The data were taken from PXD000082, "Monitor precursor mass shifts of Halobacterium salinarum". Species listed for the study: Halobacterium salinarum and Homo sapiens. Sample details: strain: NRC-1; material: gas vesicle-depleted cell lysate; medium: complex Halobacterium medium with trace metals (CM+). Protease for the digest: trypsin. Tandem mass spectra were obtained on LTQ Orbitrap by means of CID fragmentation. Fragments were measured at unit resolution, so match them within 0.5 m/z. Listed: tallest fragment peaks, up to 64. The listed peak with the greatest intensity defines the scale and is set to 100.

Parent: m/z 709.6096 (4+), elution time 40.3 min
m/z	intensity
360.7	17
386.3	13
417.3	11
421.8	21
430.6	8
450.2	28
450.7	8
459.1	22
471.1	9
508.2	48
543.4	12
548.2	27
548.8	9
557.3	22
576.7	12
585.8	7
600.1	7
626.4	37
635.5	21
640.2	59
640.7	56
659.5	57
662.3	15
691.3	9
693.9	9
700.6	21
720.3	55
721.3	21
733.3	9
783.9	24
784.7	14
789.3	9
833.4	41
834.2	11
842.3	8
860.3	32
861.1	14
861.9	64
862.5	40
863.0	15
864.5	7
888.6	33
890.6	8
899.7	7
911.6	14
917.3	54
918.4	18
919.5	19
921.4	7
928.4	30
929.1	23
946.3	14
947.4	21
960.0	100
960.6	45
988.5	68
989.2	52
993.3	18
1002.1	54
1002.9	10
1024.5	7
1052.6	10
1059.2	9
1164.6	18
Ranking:
#1 ATPHGGGGPGAGPVGVTDELAGFLPDPHVR (confidence 0.99)
Mods: none
Chemical formula: C125H191N37O39
Theoretical neutral mass: 2834.4100 Da
Error: -0.2 ppm
Matched intensity: 66%
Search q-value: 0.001
Protein match: Probable glycine dehydrogenase (decarboxylating) subunit 2 (gcvPB, Q9HPK0)
Species: Halobacterium salinarum
Labelled peaks: 360.7 [y6²⁺] | 417.3 [y7²⁺] | 430.6 [b11²⁺] | 459.1 [b12²⁺] | 508.2 [y4] | 557.3 [b14²⁺] | 576.7 [b15-H2O²⁺] | 585.8 [b15²⁺] | 626.4 [b16-H2O²⁺] | 635.5 [b16²⁺] | 640.2 [y18³⁺] | 659.5 [y19³⁺] | 720.3 [y6] | 721.3 [y6 13C] | 733.3 [y13²⁺] | 783.9 [y14²⁺] | 789.3 [b10] | 833.4 [y7] | 842.3 [b11-H2O] | 860.3 [b11] | 861.1 [b11 13C] | 861.9 [y16²⁺] | 864.5 [b20²⁺] | 888.6 [y28³⁺] | 899.7 [b21²⁺] | 911.6 [y17²⁺] | 917.3 [b12] | 918.4 [b12 13C] | 919.5 [b22-H2O²⁺] | 928.4 [b22²⁺] | 960.0 [y18²⁺] | 988.5 [y19²⁺] | 1002.1 [b23²⁺] | 1024.5 [y20²⁺] | 1052.6 [y21²⁺] | 1164.6 [b26²⁺]